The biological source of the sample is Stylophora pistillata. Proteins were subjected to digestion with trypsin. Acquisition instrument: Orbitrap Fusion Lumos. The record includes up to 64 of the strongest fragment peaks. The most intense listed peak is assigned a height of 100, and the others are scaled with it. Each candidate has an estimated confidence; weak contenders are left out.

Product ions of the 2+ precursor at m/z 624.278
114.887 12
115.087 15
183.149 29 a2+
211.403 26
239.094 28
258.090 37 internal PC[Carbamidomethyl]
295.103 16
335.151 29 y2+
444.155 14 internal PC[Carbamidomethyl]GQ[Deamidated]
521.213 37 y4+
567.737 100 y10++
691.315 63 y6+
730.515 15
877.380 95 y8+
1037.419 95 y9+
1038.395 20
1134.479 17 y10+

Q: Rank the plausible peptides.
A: IPC[Carbamidomethyl]GQ[Deamidated]GLGEC[Carbamidomethyl]R, 0.98

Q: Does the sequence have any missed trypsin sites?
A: No site was missed.

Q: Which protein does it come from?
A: Uncharacterized protein (AWC38_SpisGene13927, A0A2B4RVF2), residues 135 to 145.